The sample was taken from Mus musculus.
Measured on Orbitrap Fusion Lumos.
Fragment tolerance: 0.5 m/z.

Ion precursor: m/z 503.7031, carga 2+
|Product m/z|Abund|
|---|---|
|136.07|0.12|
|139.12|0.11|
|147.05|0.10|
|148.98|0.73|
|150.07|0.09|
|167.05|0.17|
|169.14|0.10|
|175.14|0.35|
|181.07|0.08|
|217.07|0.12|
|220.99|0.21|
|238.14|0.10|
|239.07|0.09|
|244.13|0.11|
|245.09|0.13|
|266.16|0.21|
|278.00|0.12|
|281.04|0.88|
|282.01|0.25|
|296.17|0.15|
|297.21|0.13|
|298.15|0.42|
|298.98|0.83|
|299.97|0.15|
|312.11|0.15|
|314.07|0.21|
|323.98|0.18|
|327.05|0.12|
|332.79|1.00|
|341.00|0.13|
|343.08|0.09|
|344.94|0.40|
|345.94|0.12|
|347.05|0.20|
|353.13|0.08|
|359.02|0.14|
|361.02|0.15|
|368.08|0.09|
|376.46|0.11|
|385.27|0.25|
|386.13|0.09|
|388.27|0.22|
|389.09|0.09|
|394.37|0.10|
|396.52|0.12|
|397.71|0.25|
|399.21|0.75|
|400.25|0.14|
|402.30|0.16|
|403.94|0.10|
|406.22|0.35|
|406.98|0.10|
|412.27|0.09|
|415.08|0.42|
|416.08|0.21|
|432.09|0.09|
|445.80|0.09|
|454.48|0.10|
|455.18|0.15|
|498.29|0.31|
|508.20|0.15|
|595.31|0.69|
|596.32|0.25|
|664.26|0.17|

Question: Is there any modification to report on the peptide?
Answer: Yes - phosphorylation on S3.

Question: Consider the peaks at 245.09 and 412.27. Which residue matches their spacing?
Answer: The difference is 167.18, which corresponds to serine (S) with phosphorylation, residue mass 167.00.

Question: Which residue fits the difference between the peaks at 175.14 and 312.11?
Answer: Between the peaks lies a gap of 136.97, matching histidine (H), for which the residue mass is 137.06.

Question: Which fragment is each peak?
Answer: 332.79 (y6-H3PO4++) | 399.21 (y3) | 595.31 (y5) | 298.15 (y5++) | 175.14 (y1) | 498.29 (y4) | 596.32 (y5 M+1) | 314.07 (b3-H3PO4) | 664.26 (y6-H3PO4) | 312.11 (y2) | 400.25 (y3 M+1) | 245.09 (b2) | 217.07 (a2) | 412.27 (b3)

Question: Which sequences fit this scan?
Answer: DES(+79.97)PVSHR, probability 99%

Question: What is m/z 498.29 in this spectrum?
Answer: The peak at m/z 498.29 is y4: the last 4 residues (VSHR), charge 1+.

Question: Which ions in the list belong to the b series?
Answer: b2 and b3.